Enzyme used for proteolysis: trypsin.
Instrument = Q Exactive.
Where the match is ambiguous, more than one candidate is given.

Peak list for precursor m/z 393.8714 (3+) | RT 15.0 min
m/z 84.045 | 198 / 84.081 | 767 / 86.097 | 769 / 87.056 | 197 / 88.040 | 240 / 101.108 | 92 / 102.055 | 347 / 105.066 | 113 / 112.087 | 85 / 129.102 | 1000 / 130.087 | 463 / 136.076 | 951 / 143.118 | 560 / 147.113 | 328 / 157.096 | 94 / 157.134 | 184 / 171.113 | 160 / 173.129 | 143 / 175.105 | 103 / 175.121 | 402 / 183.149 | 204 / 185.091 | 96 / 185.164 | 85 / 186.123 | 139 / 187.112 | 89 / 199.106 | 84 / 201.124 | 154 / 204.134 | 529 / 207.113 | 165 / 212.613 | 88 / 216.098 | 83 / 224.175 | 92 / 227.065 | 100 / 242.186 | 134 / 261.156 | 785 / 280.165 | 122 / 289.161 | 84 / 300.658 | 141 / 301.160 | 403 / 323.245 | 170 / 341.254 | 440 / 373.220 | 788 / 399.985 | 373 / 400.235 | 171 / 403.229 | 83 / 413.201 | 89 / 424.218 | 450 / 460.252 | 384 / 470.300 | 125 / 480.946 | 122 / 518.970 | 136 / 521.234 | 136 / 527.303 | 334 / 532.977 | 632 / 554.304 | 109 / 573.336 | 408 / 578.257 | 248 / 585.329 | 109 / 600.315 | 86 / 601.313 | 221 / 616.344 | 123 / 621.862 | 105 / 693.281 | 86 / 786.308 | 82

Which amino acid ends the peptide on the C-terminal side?
Lysine, i.e. K.

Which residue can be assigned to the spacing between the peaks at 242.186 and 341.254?
For a gap of 99.068, the match is valine (V), with residue mass 99.068.

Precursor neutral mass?
Neutral mass: 1178.592 Da; formula: (m/z − 1.00728) × 3.

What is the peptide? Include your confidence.
KLVEDGNYGGK
Chance of being right: 99%
Next best: none

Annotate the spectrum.
84.045 immonium E-H2O, 84.081 immonium K-NH3, 86.097 immonium L/I, 87.056 immonium N, 88.040 immonium D, 101.108 a1, 102.055 immonium E, 129.102 y1-H2O, 130.087 y1-NH3, 136.076 immonium Y, 147.113 y1, 186.123 y2-H2O, 204.134 y2, 212.613 y4²⁺, 224.175 b2-H2O, 242.186 b2, 261.156 y3, 323.245 b3-H2O, 341.254 b3, 424.218 y4, 470.300 b4, 521.234 y5-NH3, 578.257 y6-NH3, 585.329 b5, 693.281 y7-NH3

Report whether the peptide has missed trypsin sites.
Missed sites: 1, after K1.

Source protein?
K(+)-insensitive pyrophosphate-energized proton pump (hppA, Q0RBI5), residues 641 to 651.

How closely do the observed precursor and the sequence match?
Taking 393.8717 as the calculated m/z, the error equals -0.7 ppm.